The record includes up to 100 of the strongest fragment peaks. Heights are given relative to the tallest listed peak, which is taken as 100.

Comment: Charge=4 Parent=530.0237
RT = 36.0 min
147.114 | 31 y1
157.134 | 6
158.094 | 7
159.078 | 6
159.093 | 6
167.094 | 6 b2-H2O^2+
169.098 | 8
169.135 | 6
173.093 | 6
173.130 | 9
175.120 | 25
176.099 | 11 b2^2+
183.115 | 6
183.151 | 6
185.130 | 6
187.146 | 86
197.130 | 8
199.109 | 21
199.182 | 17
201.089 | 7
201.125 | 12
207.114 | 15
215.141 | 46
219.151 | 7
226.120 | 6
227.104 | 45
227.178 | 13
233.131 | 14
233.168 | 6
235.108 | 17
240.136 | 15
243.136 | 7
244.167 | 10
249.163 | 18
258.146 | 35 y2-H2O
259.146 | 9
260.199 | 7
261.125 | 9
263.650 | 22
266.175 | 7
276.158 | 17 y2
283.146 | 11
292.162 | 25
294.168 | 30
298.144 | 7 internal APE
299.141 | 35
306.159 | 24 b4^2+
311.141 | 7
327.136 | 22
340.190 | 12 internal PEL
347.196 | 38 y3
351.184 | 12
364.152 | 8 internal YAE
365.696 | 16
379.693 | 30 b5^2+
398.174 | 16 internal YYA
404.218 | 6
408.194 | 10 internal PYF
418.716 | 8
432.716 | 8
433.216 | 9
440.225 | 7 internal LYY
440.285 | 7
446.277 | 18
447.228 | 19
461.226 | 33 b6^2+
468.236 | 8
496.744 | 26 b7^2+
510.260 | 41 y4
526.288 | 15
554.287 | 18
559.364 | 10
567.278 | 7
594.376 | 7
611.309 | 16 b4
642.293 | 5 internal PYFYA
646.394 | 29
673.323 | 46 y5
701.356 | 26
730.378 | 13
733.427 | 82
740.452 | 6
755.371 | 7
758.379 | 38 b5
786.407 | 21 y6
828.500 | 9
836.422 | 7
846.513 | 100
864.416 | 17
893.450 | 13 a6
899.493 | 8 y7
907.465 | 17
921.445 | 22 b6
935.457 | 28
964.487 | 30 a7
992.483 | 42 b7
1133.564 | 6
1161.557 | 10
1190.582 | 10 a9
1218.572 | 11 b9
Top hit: [Carbamidomethyl]-RHPYFYAPELLYYAEK, possible, 55%; else RH[Carbamidomethyl]PYFYAPELLYYAEK, unlikely, 15%
Precursor neutral mass: 2116.066 Da

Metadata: Species in the dataset: Rattus norvegicus and Cavia porcellus. Sample conditions: run type: fraction series; material: cochlea (whole tissue); health: healthy; extract: SDS-PAGE in-gel trypsin digest; fraction: gel slice 4. The protein sample was treated with trypsin for digestion. Tandem mass spectra were obtained on Q Exactive by means of HCD fragmentation.